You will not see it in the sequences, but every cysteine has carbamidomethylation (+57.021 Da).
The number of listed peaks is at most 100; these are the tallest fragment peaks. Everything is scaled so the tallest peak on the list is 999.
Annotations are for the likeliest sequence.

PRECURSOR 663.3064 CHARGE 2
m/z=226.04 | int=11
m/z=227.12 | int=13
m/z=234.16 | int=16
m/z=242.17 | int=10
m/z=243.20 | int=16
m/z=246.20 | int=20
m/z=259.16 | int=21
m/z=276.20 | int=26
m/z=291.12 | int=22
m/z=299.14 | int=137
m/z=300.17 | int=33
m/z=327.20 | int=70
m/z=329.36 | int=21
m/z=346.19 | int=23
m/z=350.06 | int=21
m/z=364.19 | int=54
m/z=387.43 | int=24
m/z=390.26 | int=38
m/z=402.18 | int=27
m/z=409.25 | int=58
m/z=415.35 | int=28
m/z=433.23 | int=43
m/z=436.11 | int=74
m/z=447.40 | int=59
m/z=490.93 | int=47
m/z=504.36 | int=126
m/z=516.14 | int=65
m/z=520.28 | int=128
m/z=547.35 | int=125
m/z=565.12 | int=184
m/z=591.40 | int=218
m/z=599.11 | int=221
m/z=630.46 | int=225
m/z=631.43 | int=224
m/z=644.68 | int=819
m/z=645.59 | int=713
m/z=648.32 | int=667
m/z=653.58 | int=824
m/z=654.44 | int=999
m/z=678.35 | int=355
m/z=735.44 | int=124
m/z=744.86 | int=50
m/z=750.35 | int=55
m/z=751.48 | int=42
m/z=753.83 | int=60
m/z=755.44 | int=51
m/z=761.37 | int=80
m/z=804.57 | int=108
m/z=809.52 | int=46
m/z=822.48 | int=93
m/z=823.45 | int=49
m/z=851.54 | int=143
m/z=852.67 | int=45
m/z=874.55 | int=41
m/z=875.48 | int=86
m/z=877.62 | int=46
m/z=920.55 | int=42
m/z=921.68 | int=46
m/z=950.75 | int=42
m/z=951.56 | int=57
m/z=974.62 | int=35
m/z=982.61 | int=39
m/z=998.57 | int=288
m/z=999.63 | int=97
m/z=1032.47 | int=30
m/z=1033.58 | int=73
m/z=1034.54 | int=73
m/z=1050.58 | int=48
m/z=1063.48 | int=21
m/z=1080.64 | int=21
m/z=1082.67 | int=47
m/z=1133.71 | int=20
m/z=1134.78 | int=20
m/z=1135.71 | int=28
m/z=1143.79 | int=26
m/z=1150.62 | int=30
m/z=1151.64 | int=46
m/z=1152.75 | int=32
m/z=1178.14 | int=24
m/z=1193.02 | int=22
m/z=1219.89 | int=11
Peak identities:
y2: 276.20
y3: 390.26
y4: 447.40
y5: 504.36
y6: 591.40
y7: 648.32
y8: 761.37
y9: 875.48
y12²⁺: 599.11
b3: 364.19
b5: 565.12
b6: 678.35
b7: 735.44
b8: 822.48
b11: 1050.58
b12: 1151.64
y7-H2O: 630.46
b3-H2O: 346.19
b4-H2O: 433.23
b5-H2O: 547.35
b8-H2O: 804.57
b11-NH3: 1033.58
parent-H2O²⁺: 654.44
b8 isotope: 823.45
b12 isotope: 1152.75
Match: (+42.01)-SFSSNIGSGGNTR [99%]
Mods: acetylation on the N-terminus
Molecular formula: C53H84N18O22
Matched intensity: 45%
Backbone bonds with an ion: 11 of 12
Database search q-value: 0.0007
Precursor neutral mass: 1324.598 Da

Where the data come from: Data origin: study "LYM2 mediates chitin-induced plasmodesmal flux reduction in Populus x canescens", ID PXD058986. The sample was obtained from Populus tremula x Populus alba. Sample conditions: strain: INRA 717-1B4; material: leaf; extract: chitin bead affinity pull-down, SDS-PAGE gel slice in-gel tryptic digest. Proteins were digested with trypsin. Source instrument: LTQ Orbitrap Velos. Fragment m/z values are accurate only to about 0.5.